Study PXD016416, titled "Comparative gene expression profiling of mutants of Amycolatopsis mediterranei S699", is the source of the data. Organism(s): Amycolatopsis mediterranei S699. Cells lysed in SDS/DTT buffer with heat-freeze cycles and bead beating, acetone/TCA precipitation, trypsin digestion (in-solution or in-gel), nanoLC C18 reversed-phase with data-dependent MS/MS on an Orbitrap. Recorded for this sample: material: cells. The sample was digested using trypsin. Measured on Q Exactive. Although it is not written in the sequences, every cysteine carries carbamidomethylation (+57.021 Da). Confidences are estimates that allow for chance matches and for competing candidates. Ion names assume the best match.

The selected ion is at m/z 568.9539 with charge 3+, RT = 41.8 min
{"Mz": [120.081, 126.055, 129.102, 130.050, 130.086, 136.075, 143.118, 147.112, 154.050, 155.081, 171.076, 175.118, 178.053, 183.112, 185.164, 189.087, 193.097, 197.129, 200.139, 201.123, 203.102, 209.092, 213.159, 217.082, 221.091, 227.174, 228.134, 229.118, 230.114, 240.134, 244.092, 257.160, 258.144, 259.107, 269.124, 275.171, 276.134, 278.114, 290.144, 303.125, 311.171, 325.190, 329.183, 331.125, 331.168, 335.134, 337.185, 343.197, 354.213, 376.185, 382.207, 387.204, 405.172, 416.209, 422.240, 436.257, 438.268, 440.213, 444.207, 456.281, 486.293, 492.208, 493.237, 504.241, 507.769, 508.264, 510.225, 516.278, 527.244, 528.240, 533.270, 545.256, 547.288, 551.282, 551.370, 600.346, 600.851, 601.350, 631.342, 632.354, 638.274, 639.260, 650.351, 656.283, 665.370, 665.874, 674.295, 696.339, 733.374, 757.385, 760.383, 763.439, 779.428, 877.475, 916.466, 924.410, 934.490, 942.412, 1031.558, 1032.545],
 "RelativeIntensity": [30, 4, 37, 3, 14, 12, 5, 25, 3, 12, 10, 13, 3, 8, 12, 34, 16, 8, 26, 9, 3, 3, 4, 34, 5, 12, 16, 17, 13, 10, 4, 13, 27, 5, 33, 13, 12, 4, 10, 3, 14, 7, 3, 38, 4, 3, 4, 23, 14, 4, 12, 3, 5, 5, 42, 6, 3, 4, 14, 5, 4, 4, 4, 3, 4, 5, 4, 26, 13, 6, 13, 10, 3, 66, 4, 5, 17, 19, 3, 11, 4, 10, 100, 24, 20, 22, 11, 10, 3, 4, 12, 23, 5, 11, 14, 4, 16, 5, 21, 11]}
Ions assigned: y1 +K at 147.112; y2 +Q at 275.171; y3 +F at 422.240; y4 +E at 551.282; y5 +V at 650.351; y6 +I at 763.439; y7 +N at 877.475; y8 +G at 934.490; y9 +P at 1031.558; y9^2 at 516.278; b2 +SE at 217.082; b3 +N at 331.125; b4 +L at 444.207; b5 +T at 545.256; b6 +E at 674.295; b9 +PGN at 942.412; y1-H2O at 129.102; y1-NH3 at 130.086; y2-H2O at 257.160; y2-NH3 at 258.144; y4-H2O at 533.270; y9-NH3^2 at 507.769; b5-H2O at 527.244; b6-H2O at 656.283; b9-H2O at 924.410; a2 at 189.087; int. PG at 155.081; int. IV-CO at 185.164; int. NL-CO at 200.139; int. VE-CO at 201.123; int. IV at 213.159; int. NL at 228.134; int. VE at 229.118; int. EN at 244.092; int. PGN at 269.124; int. FQ at 276.134; int. NLT-H2O at 311.171; int. NLT at 329.183; int. VEF at 376.185; int. PGNI at 382.207; int. VEFQ at 504.241; immonium F at 120.081
Suggested sequence: SENLTEPGNIVEFQK (confidence 99%)
Modifications: none
Chemical formula: C74H117N19O27
Calculated mass: 1703.8366 Da
Error: +1.9 ppm
Backbone bonds with an ion: 13 of 14
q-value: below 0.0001
Protein: ABC transporter substrate-binding protein (RAM_12015, A0A9R0NUI9)
Protein positions: 197-211
Taxon: Amycolatopsis mediterranei